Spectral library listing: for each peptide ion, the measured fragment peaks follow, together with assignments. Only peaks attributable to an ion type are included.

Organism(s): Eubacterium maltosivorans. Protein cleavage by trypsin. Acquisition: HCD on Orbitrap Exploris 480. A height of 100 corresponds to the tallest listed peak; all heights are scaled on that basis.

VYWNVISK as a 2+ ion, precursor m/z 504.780
746.418:100 = y6+;
136.076:85 = imm Y;
235.143:73 = a2+;
909.486:32 = y7+;
560.342:25 = y5+;
400.197:23 = internal WNV;
347.228:22 = y3+;
159.092:18 = imm W;
446.297:18 = y4+;
234.145:16 = y2+;
263.139:11 = b2+;
301.129:10 = internal WN
Chance of being right: 0.99